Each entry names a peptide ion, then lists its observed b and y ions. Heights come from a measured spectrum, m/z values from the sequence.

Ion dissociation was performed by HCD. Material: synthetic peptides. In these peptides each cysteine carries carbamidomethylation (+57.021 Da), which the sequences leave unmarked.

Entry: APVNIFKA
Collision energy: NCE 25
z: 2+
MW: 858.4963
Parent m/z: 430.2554
Product m/z	INTENSITY	annotation
169.097	15	b2
218.150	9	y2
268.166	4	b3
346.211	1	y6^2+
365.218	7	y3
382.208	3	b4
385.732	2	b7^2+
394.737	100	y7^2+
478.302	4	y4
495.293	6	b5
592.345	24	y5
642.361	6	b6
691.414	29	y6
788.466	11	y7
$$$$

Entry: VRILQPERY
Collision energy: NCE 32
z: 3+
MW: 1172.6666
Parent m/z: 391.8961
Product m/z	INTENSITY	annotation
182.081	9	y1
256.177	34	b2
282.642	13	y4^2+
338.182	15	y2
369.261	38	b3
467.225	15	y3
482.345	51	b4
537.806	1	y8^2+
564.278	100	y4
610.404	7	b5
692.336	2	y5
$$$$

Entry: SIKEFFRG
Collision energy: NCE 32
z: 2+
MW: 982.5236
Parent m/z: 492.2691
Product m/z	INTENSITY	annotation
201.123	7	b2
232.140	2	y2
329.218	1	b3
379.209	7	y3
392.211	50	y6^2+
448.753	4	y7^2+
458.261	5	b4
526.277	47	y4
655.320	100	y5
783.415	94	y6
$$$$